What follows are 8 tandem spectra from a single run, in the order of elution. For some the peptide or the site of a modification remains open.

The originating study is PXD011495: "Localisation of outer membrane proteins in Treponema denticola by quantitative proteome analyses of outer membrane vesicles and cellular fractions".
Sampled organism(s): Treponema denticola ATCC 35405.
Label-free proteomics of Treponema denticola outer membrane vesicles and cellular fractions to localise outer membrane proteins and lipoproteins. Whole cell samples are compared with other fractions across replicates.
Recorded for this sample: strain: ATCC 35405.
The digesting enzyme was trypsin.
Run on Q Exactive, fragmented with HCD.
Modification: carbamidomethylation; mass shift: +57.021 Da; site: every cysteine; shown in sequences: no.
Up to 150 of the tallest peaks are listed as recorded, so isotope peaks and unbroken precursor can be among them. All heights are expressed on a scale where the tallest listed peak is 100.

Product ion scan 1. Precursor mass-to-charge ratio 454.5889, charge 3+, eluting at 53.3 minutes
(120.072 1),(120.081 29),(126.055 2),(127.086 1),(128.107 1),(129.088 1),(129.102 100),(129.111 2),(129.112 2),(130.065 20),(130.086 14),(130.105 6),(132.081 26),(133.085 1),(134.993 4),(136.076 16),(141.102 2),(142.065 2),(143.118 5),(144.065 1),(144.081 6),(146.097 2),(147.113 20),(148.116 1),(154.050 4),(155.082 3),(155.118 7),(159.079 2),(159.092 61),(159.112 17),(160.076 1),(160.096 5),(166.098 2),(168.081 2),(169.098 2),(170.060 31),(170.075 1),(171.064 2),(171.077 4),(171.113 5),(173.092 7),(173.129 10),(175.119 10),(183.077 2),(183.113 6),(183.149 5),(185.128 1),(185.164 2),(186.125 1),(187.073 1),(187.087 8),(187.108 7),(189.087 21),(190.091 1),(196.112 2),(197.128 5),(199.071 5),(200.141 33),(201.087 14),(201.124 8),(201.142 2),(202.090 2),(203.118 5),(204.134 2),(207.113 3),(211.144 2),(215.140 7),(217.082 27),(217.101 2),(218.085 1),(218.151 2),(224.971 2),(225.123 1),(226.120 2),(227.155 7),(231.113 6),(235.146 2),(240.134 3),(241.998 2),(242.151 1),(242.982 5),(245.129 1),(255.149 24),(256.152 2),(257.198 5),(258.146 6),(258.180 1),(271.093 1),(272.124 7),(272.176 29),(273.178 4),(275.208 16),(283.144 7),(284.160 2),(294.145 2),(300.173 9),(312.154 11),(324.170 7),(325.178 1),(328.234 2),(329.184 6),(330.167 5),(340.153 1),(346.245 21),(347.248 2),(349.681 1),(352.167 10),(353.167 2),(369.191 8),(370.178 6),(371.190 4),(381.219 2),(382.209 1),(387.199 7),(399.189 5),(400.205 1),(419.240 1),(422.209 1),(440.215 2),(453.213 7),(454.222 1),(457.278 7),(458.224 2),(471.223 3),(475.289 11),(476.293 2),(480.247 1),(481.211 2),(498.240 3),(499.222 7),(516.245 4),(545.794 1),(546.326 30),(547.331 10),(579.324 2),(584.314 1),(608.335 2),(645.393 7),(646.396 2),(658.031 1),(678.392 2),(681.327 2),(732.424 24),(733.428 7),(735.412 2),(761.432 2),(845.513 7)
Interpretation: WLSEISVAEAKK selected as M+1
Match probability: 0.99
Peaks accounted for:
ion	m/z
y1	147.11
y2	275.21
y3	346.25
y4	475.29
y5	546.33
y6	645.39
y7	732.42
y8	845.51
b2	300.17
b3	387.20
b4	516.25
y1-18	129.10
y1-17	130.09
y2-18	257.20
y2-17	258.18
y3-18	328.23
y4-18	457.28
y11-17^2	579.32
b3-18	369.19
b4-18	498.24
a2	272.18
int(SVA-18)	240.13
int(SVA)	258.15
int(AEA)	272.12
int(LSE-18)	312.15
int(EAK)	329.18
int(LSE)	330.17
int(VAEA)	371.19
immonium W	159.09
y1 isotope	148.12
immonium W isotope	160.10
a2 isotope	273.18
y3 isotope	347.25
y4 isotope	476.29
y5 isotope	547.33
y6 isotope	646.40
y7 isotope	733.43

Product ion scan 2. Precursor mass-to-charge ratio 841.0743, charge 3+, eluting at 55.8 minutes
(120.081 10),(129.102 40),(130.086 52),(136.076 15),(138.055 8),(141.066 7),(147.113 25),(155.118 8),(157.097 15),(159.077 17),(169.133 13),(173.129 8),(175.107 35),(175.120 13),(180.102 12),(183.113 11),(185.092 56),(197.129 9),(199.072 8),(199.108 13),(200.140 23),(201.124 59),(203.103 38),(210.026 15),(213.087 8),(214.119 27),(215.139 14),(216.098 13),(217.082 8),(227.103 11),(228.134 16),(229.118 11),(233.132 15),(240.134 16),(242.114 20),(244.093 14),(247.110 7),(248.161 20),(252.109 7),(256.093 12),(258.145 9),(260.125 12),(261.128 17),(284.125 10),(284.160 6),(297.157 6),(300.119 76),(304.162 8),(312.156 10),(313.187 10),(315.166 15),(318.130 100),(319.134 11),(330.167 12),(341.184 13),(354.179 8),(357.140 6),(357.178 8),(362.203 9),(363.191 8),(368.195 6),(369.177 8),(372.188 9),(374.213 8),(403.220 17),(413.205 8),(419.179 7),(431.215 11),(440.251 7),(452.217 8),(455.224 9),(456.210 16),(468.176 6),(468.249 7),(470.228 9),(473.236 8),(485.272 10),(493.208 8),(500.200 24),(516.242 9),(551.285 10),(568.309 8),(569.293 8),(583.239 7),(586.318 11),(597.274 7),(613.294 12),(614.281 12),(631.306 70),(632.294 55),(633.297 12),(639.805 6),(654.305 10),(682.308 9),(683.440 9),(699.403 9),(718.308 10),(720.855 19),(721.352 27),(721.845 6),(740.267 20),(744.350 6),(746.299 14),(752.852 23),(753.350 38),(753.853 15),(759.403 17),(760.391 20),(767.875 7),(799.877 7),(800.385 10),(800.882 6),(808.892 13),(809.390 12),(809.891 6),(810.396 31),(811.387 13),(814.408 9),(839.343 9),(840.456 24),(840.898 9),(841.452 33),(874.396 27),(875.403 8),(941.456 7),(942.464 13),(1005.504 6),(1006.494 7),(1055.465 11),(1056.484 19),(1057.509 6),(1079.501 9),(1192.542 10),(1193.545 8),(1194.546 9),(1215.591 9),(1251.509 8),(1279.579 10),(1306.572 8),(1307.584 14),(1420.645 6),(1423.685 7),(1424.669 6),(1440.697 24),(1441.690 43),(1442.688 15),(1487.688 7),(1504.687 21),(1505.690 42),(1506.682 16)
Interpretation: TTDITGTVN[+0.9840]LPEGTDM[+15.9949]VKPGDNTK
Match probability: 0.15
Lower-ranked matches: TTDITGTVNLPEGTDM[+15.9949]VKPGDNTK selected as M+1, probability 0.10; other, probability 0.75
Peaks accounted for for the first candidate:
ion	m/z
y1	147.11
y2	248.16
y3	362.20
y6	631.31
y7	759.40
y9	1005.50
y12^2	639.81
y14	1504.69
y14^2	752.85
b2	203.10
b3	318.13
b4	431.22
y1-18	129.10
y1-17	130.09
y5-18	516.24
y6-18	613.29
y6-17	614.28
y14-64	1440.70
y14-64^2	720.86
y15-18^2	800.39
b2-18	185.09
b3-18	300.12
b4-18	413.21
a2	175.11
a4	403.22
int(GTV-18)	240.13
int(TGT-18)	242.11
int(GTV)	258.15
int(TGT)	260.13
int(PEG)	284.13
int(TDI-18)	312.16
int(TDI)	330.17
int(PEGTD)	500.20
b3 isotope	319.13
y14-64^2 isotope	721.35
y14^2 isotope	753.35
y14^2 2nd isotope	753.85
y15-18^2 isotope	800.88

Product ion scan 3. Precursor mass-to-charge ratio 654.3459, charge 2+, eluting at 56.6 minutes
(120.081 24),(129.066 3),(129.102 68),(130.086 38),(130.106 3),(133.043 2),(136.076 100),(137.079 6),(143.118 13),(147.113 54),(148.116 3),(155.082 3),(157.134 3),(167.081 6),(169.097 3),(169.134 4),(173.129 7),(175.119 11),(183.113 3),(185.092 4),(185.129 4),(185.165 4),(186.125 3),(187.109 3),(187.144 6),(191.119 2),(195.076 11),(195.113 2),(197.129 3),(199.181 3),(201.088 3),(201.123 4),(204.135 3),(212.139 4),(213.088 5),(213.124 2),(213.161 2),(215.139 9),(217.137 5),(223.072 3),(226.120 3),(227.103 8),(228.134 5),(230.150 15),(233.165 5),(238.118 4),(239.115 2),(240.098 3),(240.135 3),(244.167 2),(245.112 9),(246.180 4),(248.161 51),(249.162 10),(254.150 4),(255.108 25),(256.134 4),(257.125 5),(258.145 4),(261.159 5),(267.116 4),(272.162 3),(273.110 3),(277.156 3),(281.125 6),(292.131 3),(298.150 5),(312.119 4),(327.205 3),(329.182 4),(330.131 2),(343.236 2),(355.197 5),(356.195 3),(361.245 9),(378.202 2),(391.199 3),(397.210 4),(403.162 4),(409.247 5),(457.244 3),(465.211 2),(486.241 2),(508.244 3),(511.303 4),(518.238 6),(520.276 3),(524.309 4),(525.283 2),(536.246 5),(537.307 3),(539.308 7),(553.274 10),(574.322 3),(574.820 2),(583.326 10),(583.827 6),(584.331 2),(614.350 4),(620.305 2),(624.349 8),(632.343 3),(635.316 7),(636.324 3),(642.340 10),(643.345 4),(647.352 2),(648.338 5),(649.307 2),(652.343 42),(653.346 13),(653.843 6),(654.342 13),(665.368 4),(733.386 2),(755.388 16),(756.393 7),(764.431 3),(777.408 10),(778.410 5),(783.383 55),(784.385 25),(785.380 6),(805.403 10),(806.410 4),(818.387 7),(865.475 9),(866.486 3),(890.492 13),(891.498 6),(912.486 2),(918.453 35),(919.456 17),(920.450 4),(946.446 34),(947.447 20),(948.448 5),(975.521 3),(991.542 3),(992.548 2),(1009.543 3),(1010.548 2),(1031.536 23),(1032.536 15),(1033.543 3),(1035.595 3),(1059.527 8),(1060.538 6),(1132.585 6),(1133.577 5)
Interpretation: E[+14.0157]EGITVQQYVK
Match probability: 0.45
Lower-ranked matches: EE[+14.0157]GITVQQYVK, probability 0.45
Peaks accounted for for the first candidate:
ion	m/z
y1	147.11
y2	246.18
y3	409.25
y4	537.31
y5	665.37
y6	764.43
y7	865.48
y9	1035.60
b2	273.11
b3	330.13
y1-18	129.10
y1-17	130.09
y4-17	520.28
y5-17	648.34
b3-18	312.12
a2	245.11
int(GIT-18)	254.15
int(GIT)	272.16
int(TVQ)	329.18
int(VQQ)	356.20
int(QYV)	391.20
int(TVQQ)	457.24
immonium Y	136.08
y1-18 isotope	130.11
immonium Y isotope	137.08
y1 isotope	148.12
y7 isotope	866.49

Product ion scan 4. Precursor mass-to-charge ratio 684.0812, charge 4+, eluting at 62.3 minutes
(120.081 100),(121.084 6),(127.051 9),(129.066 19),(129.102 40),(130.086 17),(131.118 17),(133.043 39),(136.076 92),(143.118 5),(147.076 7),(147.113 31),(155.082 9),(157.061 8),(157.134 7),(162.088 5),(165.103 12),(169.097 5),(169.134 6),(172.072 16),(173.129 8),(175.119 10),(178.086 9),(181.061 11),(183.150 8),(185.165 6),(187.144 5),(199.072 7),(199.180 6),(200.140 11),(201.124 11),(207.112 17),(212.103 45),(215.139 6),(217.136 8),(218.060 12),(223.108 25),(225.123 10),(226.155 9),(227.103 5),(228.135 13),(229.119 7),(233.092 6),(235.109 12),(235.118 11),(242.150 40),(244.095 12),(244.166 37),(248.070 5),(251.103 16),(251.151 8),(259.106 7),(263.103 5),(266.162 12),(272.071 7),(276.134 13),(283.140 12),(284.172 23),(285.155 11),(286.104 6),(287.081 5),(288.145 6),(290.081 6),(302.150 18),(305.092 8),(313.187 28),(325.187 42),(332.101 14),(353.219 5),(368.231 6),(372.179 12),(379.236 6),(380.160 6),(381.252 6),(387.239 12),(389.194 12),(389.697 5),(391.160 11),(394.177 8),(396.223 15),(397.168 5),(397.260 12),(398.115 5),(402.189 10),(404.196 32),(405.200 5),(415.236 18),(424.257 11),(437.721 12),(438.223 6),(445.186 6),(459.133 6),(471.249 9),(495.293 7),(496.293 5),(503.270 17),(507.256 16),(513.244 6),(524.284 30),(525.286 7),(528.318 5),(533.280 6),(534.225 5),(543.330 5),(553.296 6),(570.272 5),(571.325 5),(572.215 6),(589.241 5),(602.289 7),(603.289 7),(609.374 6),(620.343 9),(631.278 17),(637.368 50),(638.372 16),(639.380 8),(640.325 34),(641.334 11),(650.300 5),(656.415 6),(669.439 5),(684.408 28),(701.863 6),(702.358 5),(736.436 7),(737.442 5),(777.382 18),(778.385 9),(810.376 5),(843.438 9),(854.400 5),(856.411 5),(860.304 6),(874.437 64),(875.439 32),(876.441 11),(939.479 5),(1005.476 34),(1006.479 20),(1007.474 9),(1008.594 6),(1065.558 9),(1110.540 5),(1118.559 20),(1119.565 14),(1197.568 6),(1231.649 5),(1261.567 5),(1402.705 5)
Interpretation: LQAPNLVECSGCGNLIMPHHVCPK selected as M+2
Match probability: 0.99
Peaks accounted for:
ion	m/z
y1	147.11
y2	244.17
y3	404.20
y4	503.27
y5	640.33
y6	777.38
y6^2	389.19
y7	874.44
y7^2	437.72
y8	1005.48
y9	1118.56
y10	1231.65
y12	1402.71
y12^2	701.86
b2	242.15
b3	313.19
b5	524.28
b6	637.37
b7	736.44
y1-18	129.10
y1-17	130.09
y2-18	226.16
b2-17	225.12
b5-17	507.26
b6-17	620.34
a6	609.37
int(APN)	283.14
int(GNL)	285.16
int(CSG-18)	287.08
int(CSG)	305.09
int(PNL)	325.19
int(CGN)	332.10
int(PHH)	372.18
int(APNL)	396.22
int(HVC)	397.17
int(PNLV)	424.26
int(CGNL)	445.19
int(PHHV)	471.25
int(HHVC)	534.23
int(PNLVE)	553.30
int(PHHVC)	631.28
immonium C(cam)	133.04
y6^2 isotope	389.70
y3 isotope	405.20
y7^2 isotope	438.22
b5 isotope	525.29
b6 isotope	638.37
b6 2nd isotope	639.38
y5 isotope	641.33
y12^2 isotope	702.36
b7 isotope	737.44
y6 isotope	778.39
y7 isotope	875.44
y7 2nd isotope	876.44
y8 isotope	1006.48
y8 2nd isotope	1007.47
y9 isotope	1119.57

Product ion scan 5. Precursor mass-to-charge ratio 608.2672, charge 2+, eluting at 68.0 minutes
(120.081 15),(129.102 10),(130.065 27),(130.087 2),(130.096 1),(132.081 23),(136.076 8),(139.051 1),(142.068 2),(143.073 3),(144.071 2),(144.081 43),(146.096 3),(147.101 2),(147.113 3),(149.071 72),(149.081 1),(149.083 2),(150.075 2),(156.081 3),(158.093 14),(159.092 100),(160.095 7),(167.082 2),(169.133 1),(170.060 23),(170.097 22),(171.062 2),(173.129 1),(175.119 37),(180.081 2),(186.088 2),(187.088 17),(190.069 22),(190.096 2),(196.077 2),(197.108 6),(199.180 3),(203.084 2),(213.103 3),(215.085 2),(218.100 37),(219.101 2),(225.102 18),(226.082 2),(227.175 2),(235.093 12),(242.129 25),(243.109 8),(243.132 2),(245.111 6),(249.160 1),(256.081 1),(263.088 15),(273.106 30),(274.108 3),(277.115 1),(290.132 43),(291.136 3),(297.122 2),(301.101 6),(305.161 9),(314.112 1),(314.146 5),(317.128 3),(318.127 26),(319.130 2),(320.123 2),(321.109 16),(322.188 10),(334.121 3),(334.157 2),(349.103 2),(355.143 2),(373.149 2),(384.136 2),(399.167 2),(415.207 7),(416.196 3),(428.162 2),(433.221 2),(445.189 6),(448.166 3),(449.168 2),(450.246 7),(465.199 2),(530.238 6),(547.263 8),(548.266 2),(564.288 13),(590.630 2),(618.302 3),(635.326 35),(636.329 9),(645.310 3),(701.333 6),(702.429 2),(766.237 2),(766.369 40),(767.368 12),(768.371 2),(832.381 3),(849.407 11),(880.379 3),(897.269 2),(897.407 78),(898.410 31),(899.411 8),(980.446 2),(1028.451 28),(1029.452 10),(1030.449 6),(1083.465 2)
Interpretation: WMMMANQFR selected as M+1
Match probability: 0.99
Peaks accounted for:
ion	m/z
y1	175.12
y2	322.19
y3	450.25
y4	564.29
y5	635.33
y6	766.37
y7	897.41
y8	1028.45
b2	318.13
y1-17	158.09
y2-17	305.16
y3-17	433.22
y4-17	547.26
y5-17	618.30
y7-17	880.38
a2	290.13
int(AN)	186.09
int(MA)	203.08
int(MM-28)	235.09
int(NQ)	243.11
int(MM)	263.09
int(ANQ)	314.15
int(MAN)	317.13
int(MANQ)	445.19
int(MMAN)	448.17
immonium F	120.08
immonium W	159.09
immonium W isotope	160.10
a2 isotope	291.14
b2 isotope	319.13
y4-17 isotope	548.27
y5 isotope	636.33
y6 isotope	767.37
y6 2nd isotope	768.37
y7 isotope	898.41
y7 2nd isotope	899.41
y8 isotope	1029.45
y8 2nd isotope	1030.45

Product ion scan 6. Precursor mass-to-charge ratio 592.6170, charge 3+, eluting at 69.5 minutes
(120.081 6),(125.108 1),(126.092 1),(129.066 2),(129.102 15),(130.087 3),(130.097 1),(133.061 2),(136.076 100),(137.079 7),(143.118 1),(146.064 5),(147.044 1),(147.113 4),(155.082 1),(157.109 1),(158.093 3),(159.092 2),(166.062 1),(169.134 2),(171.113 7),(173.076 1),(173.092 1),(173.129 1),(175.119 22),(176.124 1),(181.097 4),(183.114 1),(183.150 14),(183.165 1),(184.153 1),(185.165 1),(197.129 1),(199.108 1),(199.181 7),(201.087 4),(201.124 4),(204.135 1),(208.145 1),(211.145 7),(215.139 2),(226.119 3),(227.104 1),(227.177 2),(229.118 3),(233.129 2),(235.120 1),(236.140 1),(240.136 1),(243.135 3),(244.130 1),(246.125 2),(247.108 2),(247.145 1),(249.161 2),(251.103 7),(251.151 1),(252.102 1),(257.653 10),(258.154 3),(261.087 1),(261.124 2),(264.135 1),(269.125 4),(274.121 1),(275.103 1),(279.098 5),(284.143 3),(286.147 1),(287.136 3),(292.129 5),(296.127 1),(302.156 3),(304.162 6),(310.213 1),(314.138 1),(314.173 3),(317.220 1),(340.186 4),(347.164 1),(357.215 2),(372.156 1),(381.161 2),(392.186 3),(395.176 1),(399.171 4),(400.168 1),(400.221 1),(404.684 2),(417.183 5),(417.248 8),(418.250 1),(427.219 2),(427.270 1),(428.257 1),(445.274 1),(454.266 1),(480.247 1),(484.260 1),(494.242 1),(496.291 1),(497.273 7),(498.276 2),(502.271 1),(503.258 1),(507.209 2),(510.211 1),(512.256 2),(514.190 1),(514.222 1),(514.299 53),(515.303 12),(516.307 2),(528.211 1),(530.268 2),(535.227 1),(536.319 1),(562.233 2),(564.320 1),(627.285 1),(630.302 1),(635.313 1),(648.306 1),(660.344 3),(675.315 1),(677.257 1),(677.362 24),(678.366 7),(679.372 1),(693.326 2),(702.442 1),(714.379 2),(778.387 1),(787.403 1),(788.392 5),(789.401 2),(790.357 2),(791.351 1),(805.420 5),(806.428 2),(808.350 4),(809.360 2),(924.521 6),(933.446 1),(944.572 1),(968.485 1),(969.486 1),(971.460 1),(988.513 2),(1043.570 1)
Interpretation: [+26.0157]-M[+15.9949]KDLYDYQYPIER
Match probability: 0.85
Lower-ranked matches: other, probability 0.15
Peaks accounted for:
ion	m/z
y1	175.12
y2	304.16
y3	417.25
y4	514.30
y4^2	257.65
y5	677.36
y6	805.42
y7	968.49
b2	302.16
b3	417.18
b4	530.27
b5	693.33
b5^2	347.16
b6	808.35
b6^2	404.68
y1-18	157.11
y1-17	158.09
y2-18	286.15
y2-17	287.14
y3-17	400.22
y4-18	496.29
y4-17	497.27
y5-17	660.34
y6-18	787.40
y6-17	788.39
b2-18	284.14
b3-18	399.17
b4-18	512.26
b5-18	675.32
b6-18	790.36
a1	146.06
a4	502.27
int(PI-28)	183.15
int(DL-28)	201.12
int(PI)	211.15
int(IE-28)	215.14
int(DL)	229.12
int(YP-28)	233.13
int(IE)	243.14
int(KD)	244.13
int(YD-28)	251.10
int(YP)	261.12
int(YQ-28)	264.14
int(YD)	279.10
int(YQ)	292.13
int(PIE)	340.19
int(KDL)	357.22
int(DLYD)	507.21
immonium Y	136.08
immonium Y isotope	137.08
y1 isotope	176.12
int(PI-28) isotope	184.15
y4^2 isotope	258.15
y3 isotope	418.25
y4-17 isotope	498.28
y4 isotope	515.30
y4 2nd isotope	516.31
y5 isotope	678.37
y5 2nd isotope	679.37
y6-17 isotope	789.40
y6 isotope	806.43
b6 isotope	809.36
y7 isotope	969.49

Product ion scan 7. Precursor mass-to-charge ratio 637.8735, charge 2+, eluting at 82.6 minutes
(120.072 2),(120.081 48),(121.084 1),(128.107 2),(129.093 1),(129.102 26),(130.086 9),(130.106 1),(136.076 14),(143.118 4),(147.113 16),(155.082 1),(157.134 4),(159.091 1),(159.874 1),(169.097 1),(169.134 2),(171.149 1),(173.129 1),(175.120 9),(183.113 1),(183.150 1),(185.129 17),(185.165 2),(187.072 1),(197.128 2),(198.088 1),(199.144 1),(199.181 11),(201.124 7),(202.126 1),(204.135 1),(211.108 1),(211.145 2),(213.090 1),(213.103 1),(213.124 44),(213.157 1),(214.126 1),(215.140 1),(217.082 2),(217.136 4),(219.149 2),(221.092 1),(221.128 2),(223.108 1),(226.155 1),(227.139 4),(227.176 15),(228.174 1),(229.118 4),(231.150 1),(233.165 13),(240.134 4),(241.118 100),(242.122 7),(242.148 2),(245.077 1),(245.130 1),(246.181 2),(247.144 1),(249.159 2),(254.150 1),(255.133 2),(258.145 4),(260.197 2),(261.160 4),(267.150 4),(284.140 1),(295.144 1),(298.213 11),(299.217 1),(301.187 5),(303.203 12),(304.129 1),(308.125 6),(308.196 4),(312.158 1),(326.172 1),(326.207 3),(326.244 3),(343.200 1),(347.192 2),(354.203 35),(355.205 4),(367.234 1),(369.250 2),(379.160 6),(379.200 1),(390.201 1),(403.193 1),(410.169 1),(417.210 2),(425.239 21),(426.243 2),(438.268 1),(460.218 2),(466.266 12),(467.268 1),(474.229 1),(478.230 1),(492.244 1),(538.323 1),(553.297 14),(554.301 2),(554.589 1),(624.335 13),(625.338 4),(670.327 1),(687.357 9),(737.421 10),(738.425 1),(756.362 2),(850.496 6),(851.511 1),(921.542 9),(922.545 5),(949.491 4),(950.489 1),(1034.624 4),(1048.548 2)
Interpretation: [+26.0157]-VDIALLASYGVK
Match probability: 0.85
Lower-ranked matches: other, probability 0.15
Peaks accounted for:
ion	m/z
y1	147.11
y2	246.18
y3	303.20
y4	466.27
y5	553.30
y6	624.34
y7	737.42
y8	850.50
y9	921.54
y10	1034.62
b2	241.12
b3	354.20
b4	425.24
b5	538.32
y1-18	129.10
y1-17	130.09
b2-18	223.11
a2	213.12
a3	326.21
int(IA-28)	157.13
int(IA)	185.13
int(LL-28)	199.18
int(DI-28)	201.12
int(YG)	221.09
int(LL)	227.18
int(DI)	229.12
int(IAL)	298.21
int(SYG)	308.13
int(ALLA)	369.25
int(ASYG)	379.16
immonium Y	136.08
y1-18 isotope	130.11
int(DI-28) isotope	202.13
a2 isotope	214.13
b2 isotope	242.12
int(IAL) isotope	299.22
b3 isotope	355.21
b4 isotope	426.24
y4 isotope	467.27
y5 isotope	554.30
y6 isotope	625.34
y7 isotope	738.43
y9 isotope	922.55

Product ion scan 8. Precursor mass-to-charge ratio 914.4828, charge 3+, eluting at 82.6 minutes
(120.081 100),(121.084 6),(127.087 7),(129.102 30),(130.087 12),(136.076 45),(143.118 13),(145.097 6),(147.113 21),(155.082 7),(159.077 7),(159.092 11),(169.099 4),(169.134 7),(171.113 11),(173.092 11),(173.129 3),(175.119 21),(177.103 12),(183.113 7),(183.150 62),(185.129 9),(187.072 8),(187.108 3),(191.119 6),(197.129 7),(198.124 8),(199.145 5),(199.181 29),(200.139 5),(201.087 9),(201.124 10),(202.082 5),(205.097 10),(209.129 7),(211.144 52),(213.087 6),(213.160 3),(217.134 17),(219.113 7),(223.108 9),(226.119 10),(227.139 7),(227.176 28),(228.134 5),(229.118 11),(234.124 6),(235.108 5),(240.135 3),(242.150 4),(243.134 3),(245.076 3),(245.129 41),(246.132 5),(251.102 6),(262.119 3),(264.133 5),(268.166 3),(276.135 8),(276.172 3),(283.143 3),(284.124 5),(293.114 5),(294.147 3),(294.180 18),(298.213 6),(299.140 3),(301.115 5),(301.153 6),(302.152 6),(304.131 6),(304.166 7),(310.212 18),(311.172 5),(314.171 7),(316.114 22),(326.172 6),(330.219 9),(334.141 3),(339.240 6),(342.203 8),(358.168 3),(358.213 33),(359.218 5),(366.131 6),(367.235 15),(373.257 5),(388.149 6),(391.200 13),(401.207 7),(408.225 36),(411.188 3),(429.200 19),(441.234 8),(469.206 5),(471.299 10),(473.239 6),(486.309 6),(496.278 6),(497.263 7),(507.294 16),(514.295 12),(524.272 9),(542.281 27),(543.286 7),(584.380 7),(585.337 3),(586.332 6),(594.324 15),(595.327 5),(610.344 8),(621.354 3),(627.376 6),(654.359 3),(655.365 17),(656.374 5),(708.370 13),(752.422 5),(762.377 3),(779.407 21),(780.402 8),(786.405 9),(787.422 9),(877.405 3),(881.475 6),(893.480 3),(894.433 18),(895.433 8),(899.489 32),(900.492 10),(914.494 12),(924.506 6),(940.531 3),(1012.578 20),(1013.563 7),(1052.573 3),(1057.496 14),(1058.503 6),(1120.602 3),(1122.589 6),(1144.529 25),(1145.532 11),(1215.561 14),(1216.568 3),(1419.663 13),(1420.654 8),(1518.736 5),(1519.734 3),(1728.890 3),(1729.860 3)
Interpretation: ILAEDLPFIPIVGFASYDANSVNFK selected as M+1
Match probability: 0.99
Peaks accounted for:
ion	m/z
y1	147.11
y2	294.18
y3	408.23
y4	507.29
y5	594.32
y6	708.37
y7	779.41
y8	894.43
y9	1057.50
y10	1144.53
y11	1215.56
y13	1419.66
y14	1518.74
b2	227.18
b3	298.21
b5	542.28
b6	655.37
b7	752.42
b8	899.49
b9	1012.58
y1-18	129.10
y1-17	130.09
y2-18	276.17
y3-17	391.20
y7-17	762.38
y8-17	877.41
b5-18	524.27
b8-18	881.48
a2	199.18
a6	627.38
int(AS)	159.08
int(SV-18)	169.10
int(AE-28)	173.09
int(GF-28)	177.10
int(LP-28)	183.15
int(LA)	185.13
int(DA)	187.07
int(SV)	187.11
int(FA-28)	191.12
int(AE)	201.09
int(DL-28)	201.12
int(NS)	202.08
int(GF)	205.10
int(LP)	211.14
int(IV)	213.16
int(PF-28)	217.13
int(FA)	219.11
int(SY-28)	223.11
int(DL)	229.12
int(NF-28)	234.12
int(ED)	245.08
int(PF)	245.13
int(SY)	251.10
int(NF)	262.12
int(GFA)	276.14
int(DAN)	301.12
int(NSV)	301.15
int(VGF)	304.17
int(PIV)	310.21
int(LAE)	314.17
int(AED)	316.11
int(DLP)	326.17
int(LPF)	358.21
int(SYD)	366.13
int(PIVG)	367.24
int(DANS)	388.15
int(LAED)	429.20
int(FASY)	469.21
int(LPFI)	471.30
int(DLPF)	473.24
int(PIVGFA)	585.34
immonium F	120.08
immonium Y	136.08
immonium F isotope	121.08
int(PF) isotope	246.13
int(LPF) isotope	359.22
b5 isotope	543.29
y5 isotope	595.33
y8 isotope	895.43
b8 isotope	900.49
y9 isotope	1058.50
y10 isotope	1145.53
y11 isotope	1216.57
y14 isotope	1519.73